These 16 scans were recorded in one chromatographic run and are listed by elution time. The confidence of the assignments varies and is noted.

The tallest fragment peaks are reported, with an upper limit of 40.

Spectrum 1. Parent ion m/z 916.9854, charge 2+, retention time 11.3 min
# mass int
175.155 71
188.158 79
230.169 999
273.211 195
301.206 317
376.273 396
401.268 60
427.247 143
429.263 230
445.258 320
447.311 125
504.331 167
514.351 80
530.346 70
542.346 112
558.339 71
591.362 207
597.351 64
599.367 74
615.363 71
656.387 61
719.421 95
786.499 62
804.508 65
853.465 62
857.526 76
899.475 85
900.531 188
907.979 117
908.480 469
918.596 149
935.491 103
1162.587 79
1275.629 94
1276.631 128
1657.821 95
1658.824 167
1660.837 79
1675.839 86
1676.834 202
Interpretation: [+229.1629]-AQIGGP[+15.9949]ESEQSGAK[+229.1629] (more likely than not, 70%)
Fragment ions: 230.169 cleaved tag; 273.211 a1; 301.206 b1; 376.273 y1; 401.268 a2; 429.263 b2; 447.311 y2; 504.331 y3; 514.351 a3; 542.346 b3; 591.362 y4; 599.367 b4; 656.387 b5; 719.421 y5; 907.979 parent-H2O²⁺; 908.480 parent-NH3²⁺; 935.491 y7

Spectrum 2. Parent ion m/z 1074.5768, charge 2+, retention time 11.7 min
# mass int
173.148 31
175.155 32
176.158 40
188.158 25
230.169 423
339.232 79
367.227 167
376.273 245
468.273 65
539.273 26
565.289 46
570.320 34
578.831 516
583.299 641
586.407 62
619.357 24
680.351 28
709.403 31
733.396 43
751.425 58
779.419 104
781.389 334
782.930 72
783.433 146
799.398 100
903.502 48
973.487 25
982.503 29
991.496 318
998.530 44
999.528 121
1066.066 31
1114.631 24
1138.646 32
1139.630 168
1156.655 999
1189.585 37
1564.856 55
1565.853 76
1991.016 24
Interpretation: [+229.1629]-HTDPVPDPRAVNQDK[+229.1629] isolated at M+1 (almost certain, 99%)
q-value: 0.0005; Stretches of unproven order: P6-D7, P8-R9, A10-V11, Q13-D14
Fragment ions: 230.169 cleaved tag; 339.232 a1; 367.227 b1; 376.273 y1; 468.273 b2; 565.289 b3-H2O; 570.320 y8-NH3²⁺; 578.831 y8²⁺; 583.299 b3; 619.357 y3; 680.351 b4; 733.396 y4; 751.425 a5; 779.419 b5; 782.930 y12²⁺; 783.433 y12²⁺+i; 903.502 y6; 973.487 b7-H2O; 991.496 b7; 1138.646 y8-H2O; 1139.630 y8-NH3; 1156.655 y8; 1564.856 y12; 1565.853 y12+i

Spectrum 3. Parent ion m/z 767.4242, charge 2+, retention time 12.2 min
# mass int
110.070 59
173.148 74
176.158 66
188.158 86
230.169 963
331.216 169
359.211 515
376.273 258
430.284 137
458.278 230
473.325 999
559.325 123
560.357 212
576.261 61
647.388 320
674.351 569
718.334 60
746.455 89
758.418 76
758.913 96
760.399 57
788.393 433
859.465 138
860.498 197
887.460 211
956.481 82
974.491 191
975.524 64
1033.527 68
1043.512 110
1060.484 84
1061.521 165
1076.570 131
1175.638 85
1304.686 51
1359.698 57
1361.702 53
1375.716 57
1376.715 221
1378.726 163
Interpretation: [+229.1629]-EVTN[+0.9840]NVSSPK[+229.1629] (almost certain, 99%)
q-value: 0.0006; Stretches of unproven order: none
Fragment ions: 230.169 cleaved tag; 331.216 a1; 359.211 b1; 376.273 y1; 430.284 a2; 458.278 b2; 473.325 y2; 559.325 b3; 560.357 y3; 647.388 y4; 674.351 b4; 746.455 y5; 758.418 parent-H2O²⁺; 758.913 parent-NH3²⁺; 760.399 a5; 788.393 b5; 859.465 a6; 860.498 y6; 887.460 b6; 956.481 b7-H2O; 974.491 b7; 975.524 y7; 1033.527 a8; 1043.512 b8-H2O; 1061.521 b8; 1076.570 y8; 1175.638 y9

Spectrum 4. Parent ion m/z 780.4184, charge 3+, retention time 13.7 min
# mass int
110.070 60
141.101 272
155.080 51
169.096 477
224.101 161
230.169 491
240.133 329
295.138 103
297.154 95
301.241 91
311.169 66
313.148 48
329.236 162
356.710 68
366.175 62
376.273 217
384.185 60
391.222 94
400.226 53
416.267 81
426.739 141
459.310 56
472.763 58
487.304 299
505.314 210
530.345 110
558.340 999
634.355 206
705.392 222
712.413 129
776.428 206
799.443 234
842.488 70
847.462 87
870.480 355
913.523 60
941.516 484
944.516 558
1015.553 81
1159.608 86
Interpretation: [+229.1629]-VSAAPGSAAPAAGSAPAAAEEK[+229.1629] (almost certain, 99%)
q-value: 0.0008; Stretches of unproven order: P5-G6, P10-A12, G13-S14
Fragment ions: 141.101 internal AP-CO; 155.080 internal PG; 169.096 internal AP; 230.169 cleaved tag; 240.133 internal AAP; 297.154 internal AAPG; 301.241 a1; 311.169 internal AAPA; 313.148 internal APGS; 329.236 b1; 376.273 y1; 384.185 internal PGSAA; 416.267 b2; 459.310 a3; 472.763 y7²⁺; 487.304 b3; 505.314 y2; 530.345 a4; 558.340 b4; 634.355 y3; 705.392 y4; 712.413 b6; 776.428 y5; 799.443 b7; 842.488 a8; 847.462 y6; 870.480 b8; 913.523 a9; 941.516 b9; 944.516 y7; 1015.553 y8; 1159.608 y10

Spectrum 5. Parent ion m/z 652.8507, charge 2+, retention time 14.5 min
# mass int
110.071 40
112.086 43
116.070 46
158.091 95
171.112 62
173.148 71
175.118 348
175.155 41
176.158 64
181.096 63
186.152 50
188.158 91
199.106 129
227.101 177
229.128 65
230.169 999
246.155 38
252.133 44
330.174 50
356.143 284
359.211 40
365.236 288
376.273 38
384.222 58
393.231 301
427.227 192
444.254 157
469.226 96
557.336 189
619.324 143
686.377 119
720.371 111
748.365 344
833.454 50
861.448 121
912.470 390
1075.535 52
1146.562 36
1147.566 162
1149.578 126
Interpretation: [+229.1629]-YPEELPTAR (almost certain, 99%)
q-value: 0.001; Stretches of unproven order: P2-E3, P6-T7
Fragment ions: 112.086 imm. R-NH3; 158.091 y1-NH3; 171.112 internal PT-CO; 175.118 y1; 181.096 internal PT-H2O; 199.106 internal PT; 227.101 internal PE; 229.128 y2-NH3; 230.169 cleaved tag; 246.155 y2; 330.174 y3-NH3; 356.143 internal PEE; 365.236 a1; 393.231 b1; 427.227 y4-NH3; 444.254 y4; 469.226 internal PEEL; 557.336 y5; 619.324 b3; 686.377 y6; 720.371 a4; 748.365 b4; 833.454 a5; 861.448 b5; 912.470 y8

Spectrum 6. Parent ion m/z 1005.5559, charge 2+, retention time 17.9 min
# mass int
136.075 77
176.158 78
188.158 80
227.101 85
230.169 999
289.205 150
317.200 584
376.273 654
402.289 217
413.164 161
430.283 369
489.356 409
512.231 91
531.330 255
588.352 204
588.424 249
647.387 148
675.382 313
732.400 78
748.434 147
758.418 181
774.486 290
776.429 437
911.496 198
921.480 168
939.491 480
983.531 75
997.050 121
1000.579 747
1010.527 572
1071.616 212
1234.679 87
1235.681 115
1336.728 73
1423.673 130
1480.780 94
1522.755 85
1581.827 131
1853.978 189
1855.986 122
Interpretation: [+229.1629]-SITGSTYAPEGEVLK[+229.1629] (almost certain, 99%)
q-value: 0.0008; Stretches of unproven order: P9-E10, G11-E12
Fragment ions: 136.075 imm. Y; 227.101 internal PE; 230.169 cleaved tag; 289.205 a1; 317.200 b1; 376.273 y1; 402.289 a2; 413.164 internal PEGE; 430.283 b2; 489.356 y2; 512.231 internal PEGEV; 531.330 b3; 588.352 b4; 588.424 y3; 647.387 a5; 675.382 b5; 748.434 a6; 758.418 b6-H2O; 774.486 y5; 776.429 b6; 911.496 a7; 921.480 b7-H2O; 939.491 b7; 1000.579 y7; 1010.527 b8; 1071.616 y8; 1234.679 y9; 1235.681 y9+i

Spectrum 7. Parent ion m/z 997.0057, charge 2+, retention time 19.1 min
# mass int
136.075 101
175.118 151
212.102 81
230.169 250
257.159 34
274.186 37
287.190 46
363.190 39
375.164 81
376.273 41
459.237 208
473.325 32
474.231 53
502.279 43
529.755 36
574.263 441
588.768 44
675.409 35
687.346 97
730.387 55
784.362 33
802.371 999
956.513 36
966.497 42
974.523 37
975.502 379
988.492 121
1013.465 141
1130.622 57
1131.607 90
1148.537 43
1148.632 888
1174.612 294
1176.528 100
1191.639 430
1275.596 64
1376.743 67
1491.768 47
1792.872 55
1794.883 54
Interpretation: [+229.1629]-GGDDLDPNYVLSSR[+0.9840]VR (highly likely, 90%)
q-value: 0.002; Stretches of unproven order: G2-D3, P7-N8, L11-R14
Fragment ions: 136.075 imm. Y; 175.118 y1; 212.102 internal PN; 230.169 cleaved tag; 257.159 y2-NH3; 274.186 y2; 287.190 b1; 375.164 internal PNY; 459.237 b3; 474.231 internal PNYV; 574.263 b4; 687.346 b5; 784.362 b6-H2O; 802.371 b6; 988.492 parent-NH3²⁺; 1013.465 b8; 1148.537 a9; 1174.612 y10-NH3; 1176.528 b9; 1191.639 y10; 1275.596 b10

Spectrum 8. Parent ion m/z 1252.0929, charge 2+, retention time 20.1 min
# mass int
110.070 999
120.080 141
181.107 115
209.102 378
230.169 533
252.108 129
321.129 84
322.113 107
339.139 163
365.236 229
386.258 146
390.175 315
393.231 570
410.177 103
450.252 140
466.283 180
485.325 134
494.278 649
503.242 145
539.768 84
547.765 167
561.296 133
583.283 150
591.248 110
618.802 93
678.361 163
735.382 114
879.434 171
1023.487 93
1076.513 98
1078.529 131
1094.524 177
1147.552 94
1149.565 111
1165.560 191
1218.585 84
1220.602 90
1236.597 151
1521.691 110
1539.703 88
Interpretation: unidentified

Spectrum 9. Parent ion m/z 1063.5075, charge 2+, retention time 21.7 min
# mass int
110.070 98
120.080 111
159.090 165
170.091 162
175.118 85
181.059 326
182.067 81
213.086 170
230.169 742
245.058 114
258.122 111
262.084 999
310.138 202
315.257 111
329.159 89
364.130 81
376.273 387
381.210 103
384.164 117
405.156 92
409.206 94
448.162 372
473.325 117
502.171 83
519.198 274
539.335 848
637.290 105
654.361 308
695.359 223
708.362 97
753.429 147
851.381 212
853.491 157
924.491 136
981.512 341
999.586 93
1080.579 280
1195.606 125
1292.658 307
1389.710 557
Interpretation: NM[+15.9949]WAAFPPDVGGNVDYK[+229.1629] (almost certain, 99%)
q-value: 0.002; Stretches of unproven order: N1-M2, A5-F6, G12-N13
Fragment ions: 120.080 imm. F; 159.090 imm. W; 213.086 internal PD; 230.169 cleaved tag; 245.058 b2-NH3; 258.122 internal WA; 262.084 b2; 310.138 internal PPD; 329.159 internal WAA; 376.273 y1; 384.164 b3-CH4SO; 405.156 internal M[+15.9949]WA; 409.206 internal PPDV; 448.162 b3; 502.171 b4-NH3; 519.198 b4; 539.335 y2; 654.361 y3; 695.359 y11²⁺; 753.429 y4; 924.491 y6; 981.512 y7; 1080.579 y8; 1195.606 y9; 1292.658 y10; 1389.710 y11

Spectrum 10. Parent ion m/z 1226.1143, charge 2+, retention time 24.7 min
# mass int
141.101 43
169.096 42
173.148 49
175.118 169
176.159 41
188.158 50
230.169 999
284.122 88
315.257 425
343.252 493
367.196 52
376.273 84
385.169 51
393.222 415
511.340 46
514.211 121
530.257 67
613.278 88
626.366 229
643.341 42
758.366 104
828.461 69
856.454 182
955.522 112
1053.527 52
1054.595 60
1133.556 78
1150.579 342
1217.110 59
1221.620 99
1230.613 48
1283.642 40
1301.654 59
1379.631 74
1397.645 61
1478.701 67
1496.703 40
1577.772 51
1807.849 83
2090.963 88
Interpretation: no peptide assigned

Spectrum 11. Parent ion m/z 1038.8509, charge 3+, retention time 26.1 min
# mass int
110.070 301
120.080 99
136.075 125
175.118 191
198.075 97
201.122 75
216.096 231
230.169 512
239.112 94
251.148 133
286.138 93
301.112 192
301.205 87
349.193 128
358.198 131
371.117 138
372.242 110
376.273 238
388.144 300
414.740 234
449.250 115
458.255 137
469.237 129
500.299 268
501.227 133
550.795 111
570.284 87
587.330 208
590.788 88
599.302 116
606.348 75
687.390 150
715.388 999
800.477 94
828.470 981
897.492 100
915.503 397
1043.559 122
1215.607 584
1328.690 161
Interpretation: [+229.1629]-N[+0.9840]GNPVAENFRVEEVSLPDTINEGQVR isolated at M+1 (less likely, 35%); or [+229.1629]-NGN[+0.9840]PVAENFRVEEVSLPDTINEGQVR isolated at M+1 (less likely, 10%)
Fragment ions for the first candidate: 120.080 imm. F; 175.118 y1; 230.169 cleaved tag; 1328.690 y12

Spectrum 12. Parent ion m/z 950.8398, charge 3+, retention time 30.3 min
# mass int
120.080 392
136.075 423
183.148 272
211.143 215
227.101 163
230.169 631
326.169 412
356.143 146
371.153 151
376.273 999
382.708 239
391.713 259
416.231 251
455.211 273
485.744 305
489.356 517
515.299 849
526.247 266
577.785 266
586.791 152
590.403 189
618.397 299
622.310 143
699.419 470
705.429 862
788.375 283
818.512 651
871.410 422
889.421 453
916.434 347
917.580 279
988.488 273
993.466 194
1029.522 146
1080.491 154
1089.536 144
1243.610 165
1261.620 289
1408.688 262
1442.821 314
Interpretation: [+229.1629]-GEVP[+15.9949]C[+57.0215]TVTTAFPLDEAVLSELK[+229.1629] (highly likely, 90%)
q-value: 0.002; Stretches of unproven order: G1-E2, P4-C5, T9-A10, P12-A16
Fragment ions: 120.080 imm. F; 183.148 internal PL-CO; 211.143 internal PL; 230.169 cleaved tag; 326.169 internal PLD; 376.273 y1; 416.231 b2; 455.211 internal PLDE; 489.356 y2; 515.299 b3; 526.247 internal PLDEA; 618.397 y3; 705.429 y4; 788.375 b5; 818.512 y5; 871.410 b6-H2O; 889.421 b6; 917.580 y6; 988.488 b7; 1089.536 b8; 1243.610 b10-H2O; 1261.620 b10; 1408.688 b11; 1442.821 y11

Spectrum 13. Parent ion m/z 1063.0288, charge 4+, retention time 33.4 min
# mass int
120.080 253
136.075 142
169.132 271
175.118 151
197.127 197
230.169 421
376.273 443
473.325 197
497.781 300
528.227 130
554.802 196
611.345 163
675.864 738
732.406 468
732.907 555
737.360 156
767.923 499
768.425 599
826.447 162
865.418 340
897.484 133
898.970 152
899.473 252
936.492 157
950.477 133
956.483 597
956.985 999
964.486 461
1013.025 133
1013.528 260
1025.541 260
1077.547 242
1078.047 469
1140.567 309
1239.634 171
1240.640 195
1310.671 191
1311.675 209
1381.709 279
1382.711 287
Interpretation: [+229.1629]-YK[+229.1629]EDNIELAFDDLEPVTDDSVAAVDQASHQSLVR isolated at M+1 (more likely than not, 80%)
Fragment ions: 120.080 imm. F; 136.075 imm. Y; 169.132 internal PV-CO; 175.118 y1; 197.127 internal PV; 230.169 cleaved tag; 497.781 b4²⁺; 528.227 internal PVTDD; 554.802 b5²⁺; 611.345 b6²⁺; 675.864 b7²⁺; 732.406 b8²⁺; 732.907 b8²⁺+i; 767.923 b9²⁺; 768.425 b9²⁺+i; 826.447 y7; 897.484 y8; 898.970 b11²⁺; 899.473 b11²⁺+i; 956.483 b12²⁺; 956.985 b12²⁺+i; 1013.025 b13²⁺; 1013.528 b13²⁺+i; 1025.541 y9; 1077.547 b14²⁺; 1078.047 b14²⁺+i; 1140.567 y10; 1239.634 y11; 1240.640 y11+i; 1310.671 y12; 1311.675 y12+i; 1381.709 y13; 1382.711 y13+i

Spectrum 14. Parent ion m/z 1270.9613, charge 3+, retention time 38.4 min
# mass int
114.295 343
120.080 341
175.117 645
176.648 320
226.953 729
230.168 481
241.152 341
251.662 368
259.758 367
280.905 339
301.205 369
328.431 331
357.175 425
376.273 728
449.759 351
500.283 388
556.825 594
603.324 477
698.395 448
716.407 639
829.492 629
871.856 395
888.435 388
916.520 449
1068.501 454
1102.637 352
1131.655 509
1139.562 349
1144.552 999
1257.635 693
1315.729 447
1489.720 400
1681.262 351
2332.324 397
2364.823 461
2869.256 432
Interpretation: [+229.1629]-ASGASILSTLANLEGEETFEATMLGQAEEVVQER isolated at M+1 (highly likely, 90%)
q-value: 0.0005; Stretches of unproven order: S2-S5, T9-N12, L13-A21, T22-M23, G25-A27, E28-E33
Fragment ions: 120.080 imm. F; 175.117 y1; 230.168 cleaved tag; 301.205 b1; 357.175 internal NLE; 603.324 b5; 698.395 b6-H2O; 716.407 b6; 829.492 b7; 888.435 y7; 916.520 b8; 1144.552 y10; 1257.635 y11; 1315.729 b12; 1489.720 y13

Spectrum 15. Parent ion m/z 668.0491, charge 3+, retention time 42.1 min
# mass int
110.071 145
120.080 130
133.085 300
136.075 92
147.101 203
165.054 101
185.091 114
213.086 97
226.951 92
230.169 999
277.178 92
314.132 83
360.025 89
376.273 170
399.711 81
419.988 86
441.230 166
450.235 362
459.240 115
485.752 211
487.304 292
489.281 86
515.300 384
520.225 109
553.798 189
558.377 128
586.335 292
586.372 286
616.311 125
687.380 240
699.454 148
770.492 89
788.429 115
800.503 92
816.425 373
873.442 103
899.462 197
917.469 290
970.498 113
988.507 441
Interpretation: [+229.1629]-VGEATETALTTLVE[-18.0106]K[+229.1629] (highly likely, 90%)
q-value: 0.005; Stretches of unproven order: V1-E3, L9-T10
Fragment ions: 230.169 cleaved tag; 376.273 y1; 487.304 y2; 515.300 b3; 586.335 b4; 586.372 y3; 687.380 b5; 699.454 y4; 788.429 a6; 800.503 y5; 816.425 b6; 899.462 b7-H2O; 917.469 b7; 970.498 b8-H2O; 988.507 b8

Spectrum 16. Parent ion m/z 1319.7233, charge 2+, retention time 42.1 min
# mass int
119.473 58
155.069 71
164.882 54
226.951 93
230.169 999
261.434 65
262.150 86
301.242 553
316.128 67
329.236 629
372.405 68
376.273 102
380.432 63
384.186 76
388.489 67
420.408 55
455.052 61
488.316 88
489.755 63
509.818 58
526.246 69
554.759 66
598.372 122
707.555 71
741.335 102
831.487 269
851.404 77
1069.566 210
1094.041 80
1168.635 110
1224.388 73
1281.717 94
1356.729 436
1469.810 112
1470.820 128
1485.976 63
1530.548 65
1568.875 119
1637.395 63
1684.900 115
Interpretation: [+229.1629]-VPTANLEDVLPLAEDLTEILSR isolated at M+1 (highly likely, 90%)
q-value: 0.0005; Stretches of unproven order: P2-A4, N5-D8, P11-D15, L16-E18, S21-R22
Fragment ions: 230.169 cleaved tag; 262.150 y2; 301.242 a1; 329.236 b1; 384.186 internal PTAN; 488.316 y4; 526.246 internal PLAED; 598.372 b4; 831.487 y7; 1069.566 b8; 1168.635 b9; 1281.717 b10; 1356.729 y12; 1469.810 y13; 1470.820 y13+i; 1568.875 y14

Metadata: They suggest casein labelled with tandem mass tags (TMT) and measured in four runs, possibly as a method or standard test. Peptides were generated by digestion with trypsin. Dissociation method: HCD.